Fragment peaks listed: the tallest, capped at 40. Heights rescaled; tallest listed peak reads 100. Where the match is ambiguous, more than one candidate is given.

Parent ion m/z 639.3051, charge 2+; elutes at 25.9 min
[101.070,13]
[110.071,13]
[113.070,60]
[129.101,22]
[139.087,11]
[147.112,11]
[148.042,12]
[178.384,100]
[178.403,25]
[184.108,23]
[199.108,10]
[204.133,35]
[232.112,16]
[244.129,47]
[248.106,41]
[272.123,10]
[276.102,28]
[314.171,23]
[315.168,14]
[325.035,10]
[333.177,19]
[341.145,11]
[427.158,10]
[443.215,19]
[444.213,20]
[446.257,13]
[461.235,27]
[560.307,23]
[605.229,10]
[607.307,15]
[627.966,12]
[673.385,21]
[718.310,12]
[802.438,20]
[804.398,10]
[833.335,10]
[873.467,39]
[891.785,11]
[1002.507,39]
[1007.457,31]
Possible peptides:
1) (+57.02)-M(+15.99)AEAELVQEGK [0.60]
Observed mass: 1276.596 Da
Fragment ions:
147.112 y1
204.133 y2
333.177 y3
461.235 y4
560.307 y5
673.385 y6
802.438 y7
873.467 y8
1002.507 y9
276.102 b2
605.229 b5
718.310 b6
129.101 y1-H2O
315.168 y3-H2O
444.213 y4-NH3
341.145 b3-CH4SO
248.106 a2
607.307 p-CH4SO++
272.123 internal AEA
314.171 internal AEL
443.215 internal EAEL
101.070 Q immonium

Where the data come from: Species: Homo sapiens. The sample: material: facial skin (microdermabrasion sample). Protease used: trypsin. MS2 spectra: HCD, acquired on Orbitrap Fusion Lumos.